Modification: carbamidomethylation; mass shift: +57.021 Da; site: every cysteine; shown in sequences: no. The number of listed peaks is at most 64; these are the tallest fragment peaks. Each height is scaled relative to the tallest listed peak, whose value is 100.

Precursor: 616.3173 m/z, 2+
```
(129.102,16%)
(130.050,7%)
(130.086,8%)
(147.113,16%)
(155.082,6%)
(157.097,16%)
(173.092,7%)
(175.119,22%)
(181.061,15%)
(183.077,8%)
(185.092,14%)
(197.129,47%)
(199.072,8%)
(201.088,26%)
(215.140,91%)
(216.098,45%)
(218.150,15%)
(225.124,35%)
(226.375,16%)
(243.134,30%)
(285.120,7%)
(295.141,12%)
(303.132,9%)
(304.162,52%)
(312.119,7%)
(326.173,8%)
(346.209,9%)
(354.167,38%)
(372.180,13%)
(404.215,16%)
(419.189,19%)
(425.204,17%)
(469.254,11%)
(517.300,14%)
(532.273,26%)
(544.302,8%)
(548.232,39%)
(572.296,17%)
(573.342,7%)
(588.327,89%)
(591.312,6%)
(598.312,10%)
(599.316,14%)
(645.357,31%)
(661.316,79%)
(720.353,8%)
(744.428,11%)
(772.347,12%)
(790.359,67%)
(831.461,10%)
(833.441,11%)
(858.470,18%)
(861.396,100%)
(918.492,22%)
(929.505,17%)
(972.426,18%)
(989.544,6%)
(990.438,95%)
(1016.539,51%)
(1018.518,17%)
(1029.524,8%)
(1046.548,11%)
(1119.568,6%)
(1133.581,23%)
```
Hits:
  SQSANVLGEAQK | firm
PTMs: none; Chemical formula: C50H86N16O20; Precursor mass error: -0.3 ppm; Intensity explained: 18%; Bonds covered: 8 of 11; From protein: Immunoglobulin G-binding protein A (spa, P38507); Position in protein: 73-84; Species: Staphylococcus aureus; Peptide ends: one end was not made by the enzyme
Fragment matches:
- y10, 1016.54
- b2, 216.10
- y6, 645.36
- y5, 532.27
- y8, 858.47
- y9, 929.51
- y1-18, 129.10
- y1, 147.11
- y7, 744.43
- y3, 346.21
- b3, 303.13
- y1-17, 130.09
- b2-17, 199.07
- b3-18, 285.12

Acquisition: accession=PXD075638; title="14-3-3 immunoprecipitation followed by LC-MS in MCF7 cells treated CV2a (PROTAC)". The biological source of the sample is Homo sapiens. Recorded for this sample: strain: MCF7; material: cells; extract: pan-14-3-3 immunoprecipitation. Protein cleavage by trypsin. Instrument used: Orbitrap Exploris 480. Fragmentation used: HCD.